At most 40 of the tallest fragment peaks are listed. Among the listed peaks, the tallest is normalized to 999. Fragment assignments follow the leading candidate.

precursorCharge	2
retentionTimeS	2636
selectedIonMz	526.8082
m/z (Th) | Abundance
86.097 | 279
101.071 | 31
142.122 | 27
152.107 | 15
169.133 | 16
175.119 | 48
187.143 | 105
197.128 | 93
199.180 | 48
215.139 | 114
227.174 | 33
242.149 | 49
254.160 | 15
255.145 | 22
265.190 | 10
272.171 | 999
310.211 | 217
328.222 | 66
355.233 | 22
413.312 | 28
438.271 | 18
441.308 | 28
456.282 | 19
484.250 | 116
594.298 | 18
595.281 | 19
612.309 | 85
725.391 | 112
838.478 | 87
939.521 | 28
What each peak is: 175.12 is y1 +R, 272.17 is y2 +P, 484.25 is y4 +PD, 612.31 is y5 +Q, 725.39 is y6 +L, 838.48 is y7 +L, 939.52 is y8 +T, 215.14 is b2 +LT, 328.22 is b3 +L, 441.31 is b4 +L, 254.16 is y2-H2O, 255.15 is y2-NH3, 594.30 is y5-H2O, 595.28 is y5-NH3, 197.13 is b2-H2O, 310.21 is b3-H2O, 187.14 is a2, 413.31 is a4, 199.18 is internal LL-CO, 227.17 is internal LL, 242.15 is internal LQ, 355.23 is internal LLQ, 456.28 is internal TLLQ, 86.10 is imm(L/I), 101.07 is imm(Q)
Candidate sequences:
1. LTLLQPDPR	high, 99%
Elemental formula: C47H81N13O14
Theoretical neutral mass: 1051.6026 Da
Mass error: -0.7 ppm
Bond coverage: 7 of 8
Protein: Pre-mRNA-splicing factor RSE1 (SMACR_08834, A0A8S8Z9V9)
Neutral mass: 1051.602 Da
Order not fixed by the main ion series: P6-D7

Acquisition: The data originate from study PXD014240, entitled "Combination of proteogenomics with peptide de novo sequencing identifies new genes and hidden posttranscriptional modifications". Sample source (organism): Sordaria macrospora. Sample details: strain: R19027 (wild type); genotype: wild type; genome: PRJNA391581; material: mycelium; time: 7 days; medium: BMM liquid medium; method: trypsin digestion, pH 8. Proteolysis was carried out with trypsin.